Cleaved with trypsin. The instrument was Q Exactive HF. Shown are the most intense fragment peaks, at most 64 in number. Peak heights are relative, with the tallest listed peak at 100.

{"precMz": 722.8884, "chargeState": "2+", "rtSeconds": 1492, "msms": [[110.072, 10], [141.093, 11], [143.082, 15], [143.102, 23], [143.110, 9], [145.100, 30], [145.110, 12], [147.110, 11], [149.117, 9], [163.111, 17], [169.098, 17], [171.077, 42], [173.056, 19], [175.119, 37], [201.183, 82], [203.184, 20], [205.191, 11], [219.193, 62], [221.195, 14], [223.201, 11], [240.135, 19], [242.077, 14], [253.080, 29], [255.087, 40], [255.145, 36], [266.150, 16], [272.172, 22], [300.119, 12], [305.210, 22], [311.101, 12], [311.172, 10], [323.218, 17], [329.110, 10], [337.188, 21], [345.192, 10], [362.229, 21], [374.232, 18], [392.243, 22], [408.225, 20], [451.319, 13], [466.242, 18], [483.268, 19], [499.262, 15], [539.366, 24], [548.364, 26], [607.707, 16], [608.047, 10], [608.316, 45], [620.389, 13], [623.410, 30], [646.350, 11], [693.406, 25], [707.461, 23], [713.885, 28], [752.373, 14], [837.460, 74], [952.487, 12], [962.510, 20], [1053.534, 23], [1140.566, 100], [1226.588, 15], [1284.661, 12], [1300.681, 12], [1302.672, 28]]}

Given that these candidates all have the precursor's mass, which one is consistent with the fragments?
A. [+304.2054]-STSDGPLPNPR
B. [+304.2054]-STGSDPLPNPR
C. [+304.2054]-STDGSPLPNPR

Option C, [+304.2054]-STDGSPLPNPR.

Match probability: 0.99
Fragment matches:
175.119 y(1)
255.145 y(2)-NH3
272.172 y(2)
392.243 b(1)
466.242 y(4)-NH3
483.268 y(4)
608.316 b(3)
693.406 y(6)
713.885 parent-H2O++
752.373 b(5)
837.460 y(8)
952.487 y(9)
962.510 b(7)
1053.534 y(10)